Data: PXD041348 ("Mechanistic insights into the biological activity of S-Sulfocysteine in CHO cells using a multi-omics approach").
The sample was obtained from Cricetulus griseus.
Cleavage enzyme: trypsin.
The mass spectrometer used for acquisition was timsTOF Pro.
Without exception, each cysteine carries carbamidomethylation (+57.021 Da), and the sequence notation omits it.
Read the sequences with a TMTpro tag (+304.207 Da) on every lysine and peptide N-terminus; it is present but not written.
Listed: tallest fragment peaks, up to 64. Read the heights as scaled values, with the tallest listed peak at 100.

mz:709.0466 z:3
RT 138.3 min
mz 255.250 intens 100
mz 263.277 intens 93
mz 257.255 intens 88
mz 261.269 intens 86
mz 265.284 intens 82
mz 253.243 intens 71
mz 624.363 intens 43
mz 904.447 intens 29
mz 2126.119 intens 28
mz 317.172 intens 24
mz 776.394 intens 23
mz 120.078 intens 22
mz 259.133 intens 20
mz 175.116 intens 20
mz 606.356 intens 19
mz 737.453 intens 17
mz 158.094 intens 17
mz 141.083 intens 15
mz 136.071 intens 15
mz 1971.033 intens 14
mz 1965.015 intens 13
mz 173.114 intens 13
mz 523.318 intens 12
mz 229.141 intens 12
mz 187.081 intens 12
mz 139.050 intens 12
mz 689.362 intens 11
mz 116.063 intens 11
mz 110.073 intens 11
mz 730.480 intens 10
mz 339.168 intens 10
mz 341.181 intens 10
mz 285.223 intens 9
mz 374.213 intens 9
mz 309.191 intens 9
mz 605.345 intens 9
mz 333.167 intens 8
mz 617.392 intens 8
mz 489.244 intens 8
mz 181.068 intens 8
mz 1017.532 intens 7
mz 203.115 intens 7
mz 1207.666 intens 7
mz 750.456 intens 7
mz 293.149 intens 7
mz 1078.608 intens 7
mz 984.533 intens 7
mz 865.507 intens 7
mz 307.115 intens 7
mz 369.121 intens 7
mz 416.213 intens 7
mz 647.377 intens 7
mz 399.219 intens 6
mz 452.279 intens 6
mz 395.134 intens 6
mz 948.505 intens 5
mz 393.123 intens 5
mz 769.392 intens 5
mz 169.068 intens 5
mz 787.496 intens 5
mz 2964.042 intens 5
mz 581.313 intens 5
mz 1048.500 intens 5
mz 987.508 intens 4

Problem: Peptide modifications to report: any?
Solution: No, there is none to report.

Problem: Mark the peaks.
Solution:
| m/z | ion |
|---|---|
| 175.116 | y1 |
| 374.213 | y3 |
| 489.244 | y4 |
| 689.362 | y6 |
| 776.394 | y7 |
| 904.447 | y8 |
| 1017.532 | y9 |
| 452.279 | b1 |
| 523.318 | b2 |
| 624.363 | b3 |
| 737.453 | b4 |
| 865.507 | b5 |
| 158.094 | y1-NH3 |
| 293.149 | y5-NH3^2 |
| 606.356 | b3-H2O |
| 416.213 | internal-LQSS |
| 120.078 | imm F |

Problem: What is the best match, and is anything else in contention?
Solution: FATLQNELQSSLDAQR
Probability: 0.99